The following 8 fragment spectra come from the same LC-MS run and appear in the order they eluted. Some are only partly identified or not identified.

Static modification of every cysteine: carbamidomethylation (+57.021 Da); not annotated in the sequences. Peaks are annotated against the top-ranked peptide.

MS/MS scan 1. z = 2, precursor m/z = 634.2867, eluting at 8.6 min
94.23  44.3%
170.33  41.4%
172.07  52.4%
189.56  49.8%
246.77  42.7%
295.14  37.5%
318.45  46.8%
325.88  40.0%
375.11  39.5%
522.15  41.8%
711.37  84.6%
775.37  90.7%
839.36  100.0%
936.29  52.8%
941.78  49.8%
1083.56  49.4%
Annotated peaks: b2 at 172.07, y7-CH4SO at 775.37, y7 at 839.36
First choice: GNASVPAM(+15.99)EM(+15.99)TK
How sure: uncertain
Measured neutral mass: 1266.559 Da

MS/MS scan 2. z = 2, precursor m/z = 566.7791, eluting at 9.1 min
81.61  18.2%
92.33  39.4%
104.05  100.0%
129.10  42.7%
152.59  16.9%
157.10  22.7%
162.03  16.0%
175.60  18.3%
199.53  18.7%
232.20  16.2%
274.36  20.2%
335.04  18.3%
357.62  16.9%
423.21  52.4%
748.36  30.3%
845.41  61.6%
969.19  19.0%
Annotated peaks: imm(M) at 104.05, a2 at 129.10, b2 at 157.10, y7++ at 423.21, y6 at 748.36, y7 at 845.41
First choice: GVMPPECSKK
How sure: probable
Cleavages seen: 3 of 9
Protein match: Probable xyloglucan endotransglucosylase/hydrolase protein 26 (XTH26, Q9SVV2)
Protein positions: 281-290
Measured neutral mass: 1131.544 Da

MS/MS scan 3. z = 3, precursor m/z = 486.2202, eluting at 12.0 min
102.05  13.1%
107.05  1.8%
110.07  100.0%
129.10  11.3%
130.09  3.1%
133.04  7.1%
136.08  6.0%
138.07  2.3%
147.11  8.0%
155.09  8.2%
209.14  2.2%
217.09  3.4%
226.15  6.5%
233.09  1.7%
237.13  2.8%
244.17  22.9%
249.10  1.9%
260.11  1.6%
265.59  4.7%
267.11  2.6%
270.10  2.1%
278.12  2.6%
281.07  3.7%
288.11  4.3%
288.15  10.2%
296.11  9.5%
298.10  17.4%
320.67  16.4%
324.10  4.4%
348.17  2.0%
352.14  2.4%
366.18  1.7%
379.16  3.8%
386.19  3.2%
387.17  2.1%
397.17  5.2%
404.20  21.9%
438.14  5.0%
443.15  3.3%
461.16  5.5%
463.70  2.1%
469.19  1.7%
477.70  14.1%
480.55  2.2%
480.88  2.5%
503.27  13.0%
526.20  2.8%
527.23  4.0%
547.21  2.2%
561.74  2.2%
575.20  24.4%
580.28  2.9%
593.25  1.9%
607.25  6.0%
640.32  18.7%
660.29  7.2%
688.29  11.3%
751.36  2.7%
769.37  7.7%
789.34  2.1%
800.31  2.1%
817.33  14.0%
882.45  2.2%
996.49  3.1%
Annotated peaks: imm(E) at 102.05, imm(H) at 110.07, y1-H2O at 129.10, y1-NH3 at 130.09, imm(C(cam)) at 133.04, imm(Y) at 136.08, y1 at 147.11, int(HV-CO) at 209.14, y2-H2O at 226.15, int(HV) at 237.13, y2 at 244.17, int(EH-H2O) at 249.10, int(VC) at 260.11, int(EH) at 267.11, a2 at 270.10, b4++ at 288.11, int(CY-CO) at 296.11, b2 at 298.10, y5++ at 320.67, int(CY) at 324.10, int(EHV-H2O) at 348.17, int(EHV) at 366.18, y3-H2O at 386.19, y3-NH3 at 387.17, int(HVC) at 397.17, y3 at 404.20, int(CYN) at 438.14, b3-H2O at 443.15, b3 at 461.16, b7-NH3++ at 469.19, b7++ at 477.70, p-NH3+++ at 480.55, p-NH3+++ 13C at 480.88, y4 at 503.27, int(EHVC) at 526.20, b8++ at 527.23, a4 at 547.21, b4 at 575.20, y9++ at 580.28, b9++ at 607.25, y5 at 640.32, y10++ at 660.29, b5 at 688.29, y6-H2O at 751.36, y6 at 769.37, a6 at 789.34, b6-NH3 at 800.31, b6 at 817.33, y7 at 882.45, y8 at 996.49
First choice: HCYNLEHVCPK
How sure: secure
Cleavages seen: 10 of 10
Measured neutral mass: 1455.639 Da

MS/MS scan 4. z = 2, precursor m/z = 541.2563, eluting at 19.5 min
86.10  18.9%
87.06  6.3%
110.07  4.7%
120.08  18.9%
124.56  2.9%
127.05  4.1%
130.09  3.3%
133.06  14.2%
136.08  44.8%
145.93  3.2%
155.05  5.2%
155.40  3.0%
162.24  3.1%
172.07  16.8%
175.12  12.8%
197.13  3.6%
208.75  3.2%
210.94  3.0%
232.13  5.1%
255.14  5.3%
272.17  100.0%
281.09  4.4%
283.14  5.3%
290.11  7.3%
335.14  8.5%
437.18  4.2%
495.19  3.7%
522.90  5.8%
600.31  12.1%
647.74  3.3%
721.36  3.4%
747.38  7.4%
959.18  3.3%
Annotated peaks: imm(N) at 87.06, imm(F) at 120.08, imm(Y) at 136.08, b2-NH3 at 155.05, b2 at 172.07, y1 at 175.12, y2-NH3 at 255.14, y2 at 272.17, b3 at 335.14, y5 at 600.31, y6 at 747.38
First choice: GNYFNVDPR
How sure: secure
Cleavages seen: 5 of 8
Measured neutral mass: 1080.498 Da

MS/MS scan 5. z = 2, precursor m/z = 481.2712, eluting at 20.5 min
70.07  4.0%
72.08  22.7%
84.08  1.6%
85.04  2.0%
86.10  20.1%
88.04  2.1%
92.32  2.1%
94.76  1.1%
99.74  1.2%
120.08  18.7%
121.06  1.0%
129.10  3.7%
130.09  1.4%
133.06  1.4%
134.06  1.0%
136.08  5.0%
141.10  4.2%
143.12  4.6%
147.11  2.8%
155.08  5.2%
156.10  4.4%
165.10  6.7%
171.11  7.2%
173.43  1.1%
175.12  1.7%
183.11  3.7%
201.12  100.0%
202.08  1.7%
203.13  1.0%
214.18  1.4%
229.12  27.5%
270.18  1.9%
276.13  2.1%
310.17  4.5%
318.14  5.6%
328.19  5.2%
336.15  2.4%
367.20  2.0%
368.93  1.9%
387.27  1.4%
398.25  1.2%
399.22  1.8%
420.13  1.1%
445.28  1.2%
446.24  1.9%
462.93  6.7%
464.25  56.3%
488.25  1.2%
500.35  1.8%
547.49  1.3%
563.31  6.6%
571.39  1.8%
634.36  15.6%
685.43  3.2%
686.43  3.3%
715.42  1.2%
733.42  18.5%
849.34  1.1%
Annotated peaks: imm(P) at 70.07, imm(V) at 72.08, imm(K-NH3) at 84.08, imm(L/I) at 86.10, a1 at 88.04, y1-H2O at 129.10, y1-NH3 at 130.09, imm(Y) at 136.08, int(VA-CO) at 143.12, y1 at 147.11, int(PG) at 155.08, int(VA) at 171.11, a2 at 201.12, b2 at 229.12, int(VAV) at 270.18, y2 at 310.17, int(PGY) at 318.14, b3 at 328.19, y3 at 367.20, b4 at 399.22, y4-H2O at 446.24, y4 at 464.25, y5 at 563.31, y6 at 634.36, y7 at 733.42
First choice: DIVAVPGYK
How sure: secure
Cleavages seen: 7 of 8
Measured neutral mass: 960.528 Da

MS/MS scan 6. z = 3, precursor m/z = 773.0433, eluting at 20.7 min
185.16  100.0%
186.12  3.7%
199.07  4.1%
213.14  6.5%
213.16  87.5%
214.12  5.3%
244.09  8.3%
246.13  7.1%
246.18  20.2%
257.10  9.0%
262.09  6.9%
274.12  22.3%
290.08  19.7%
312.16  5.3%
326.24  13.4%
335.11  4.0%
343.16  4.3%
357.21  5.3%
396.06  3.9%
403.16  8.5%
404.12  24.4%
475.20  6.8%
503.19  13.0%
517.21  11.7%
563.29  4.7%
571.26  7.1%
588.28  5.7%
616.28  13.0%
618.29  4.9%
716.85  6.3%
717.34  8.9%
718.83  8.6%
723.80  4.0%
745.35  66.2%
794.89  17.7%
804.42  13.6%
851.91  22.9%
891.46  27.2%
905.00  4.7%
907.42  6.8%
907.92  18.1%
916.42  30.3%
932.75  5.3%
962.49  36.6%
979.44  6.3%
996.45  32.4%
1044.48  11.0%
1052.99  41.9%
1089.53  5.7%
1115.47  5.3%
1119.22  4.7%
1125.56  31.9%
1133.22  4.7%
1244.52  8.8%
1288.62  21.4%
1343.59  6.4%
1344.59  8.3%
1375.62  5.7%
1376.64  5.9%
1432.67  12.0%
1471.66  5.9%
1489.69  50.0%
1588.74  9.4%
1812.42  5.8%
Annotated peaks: a2 at 185.16, int(NV-CO) at 186.12, b2 at 213.16, int(NV) at 214.12, int(EN) at 244.09, int(LC-CO) at 246.13, y2 at 246.18, int(CE-CO) at 262.09, int(LC) at 274.12, int(CE) at 290.08, b3 at 326.24, int(ENV) at 343.16, y3-H2O at 357.21, int(LCE) at 403.16, int(CEN) at 404.12, int(CENV) at 503.19, int(LCEN) at 517.21, y10++ at 563.29, y13++ at 716.85, y14++ at 745.35, y15++ at 794.89, y7 at 804.42, y16++ at 851.91, y8 at 891.46, y17-H2O++ at 907.42, y17-NH3++ at 907.92, y17++ at 916.42, y9 at 962.49, y18++ at 996.45, y19-NH3++ at 1044.48, y19++ at 1052.99, y10 at 1125.56, y11 at 1288.62, y13 at 1432.67, y14-H2O at 1471.66, y14 at 1489.69, y15 at 1588.74
First choice: IVLCENVGGSYYASSARDEVK
How sure: secure
Cleavages seen: 13 of 20
Measured neutral mass: 2316.108 Da

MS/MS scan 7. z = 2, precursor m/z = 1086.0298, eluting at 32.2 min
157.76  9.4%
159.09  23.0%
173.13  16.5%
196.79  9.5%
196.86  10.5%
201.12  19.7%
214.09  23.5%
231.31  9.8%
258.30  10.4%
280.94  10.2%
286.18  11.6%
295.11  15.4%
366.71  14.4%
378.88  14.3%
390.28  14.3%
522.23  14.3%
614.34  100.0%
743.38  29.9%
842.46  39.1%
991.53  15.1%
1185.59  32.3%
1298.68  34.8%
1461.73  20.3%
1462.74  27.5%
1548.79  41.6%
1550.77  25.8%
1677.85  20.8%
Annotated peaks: imm(W) at 159.09, a2 at 173.13, b2 at 201.12, y5 at 614.34, y6 at 743.38, y7 at 842.46, y10 at 1185.59, y11 at 1298.68, y12 at 1461.73, y12 13C at 1462.74, y13 at 1548.79
First choice: TVFM(+15.99)QSYIDEVVEPVGWR
How sure: probable
Cleavages seen: 8 of 17
Measured neutral mass: 2170.045 Da

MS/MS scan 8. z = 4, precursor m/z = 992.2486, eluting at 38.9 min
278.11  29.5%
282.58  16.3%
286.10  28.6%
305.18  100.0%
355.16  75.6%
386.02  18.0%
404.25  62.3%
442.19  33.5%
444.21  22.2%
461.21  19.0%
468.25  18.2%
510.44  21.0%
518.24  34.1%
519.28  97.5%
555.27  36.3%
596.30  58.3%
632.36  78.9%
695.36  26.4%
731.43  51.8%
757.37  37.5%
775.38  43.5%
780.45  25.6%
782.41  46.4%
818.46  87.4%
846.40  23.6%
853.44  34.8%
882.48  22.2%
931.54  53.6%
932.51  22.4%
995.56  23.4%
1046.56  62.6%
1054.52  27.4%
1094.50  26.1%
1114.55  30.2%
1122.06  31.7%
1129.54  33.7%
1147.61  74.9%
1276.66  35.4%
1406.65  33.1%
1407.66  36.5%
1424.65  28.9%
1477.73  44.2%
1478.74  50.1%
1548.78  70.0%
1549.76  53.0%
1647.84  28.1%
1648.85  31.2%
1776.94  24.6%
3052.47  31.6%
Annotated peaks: int(YGG) at 278.11, b3-H2O at 286.10, y3 at 305.18, int(PEQ) at 355.16, y4 at 404.25, int(SPEQ) at 442.19, int(PEQI) at 468.25, b5 at 518.24, y5 at 519.28, int(PEQIQ) at 596.30, y6 at 632.36, y7 at 731.43, b8-H2O at 757.37, b8 at 775.38, y8 at 818.46, b9 at 846.40, y9 at 931.54, y10 at 1046.56, y21++ at 1122.06, b12-H2O at 1129.54, y11 at 1147.61, y12 at 1276.66, b15-H2O at 1406.65, b15-H2O 13C at 1407.66, b15 at 1424.65, y14 at 1477.73, y14 13C at 1478.74, y15 at 1548.78, y16 at 1647.84, y16 13C at 1648.85
First choice: TSDTLGSIADSVYGGLVSPEQIQVANSETDLSVLDVGTK
How sure: probable
Cleavages seen: 18 of 38
Measured neutral mass: 3964.965 Da

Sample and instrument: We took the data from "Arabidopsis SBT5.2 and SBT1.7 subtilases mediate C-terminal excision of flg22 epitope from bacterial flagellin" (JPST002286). Conditions of this sample: organism: Arabidopsis thaliana; strain: Columbia; material: native 2D gel piece of submerged culture medium; genotype: wild type; medium: B5 liquid medium with 1% sucrose; extract: in-gel Lys-C/trypsin digest. enzyme=trypsin. Note that the data were acquired on Q Exactive with HCD fragmentation.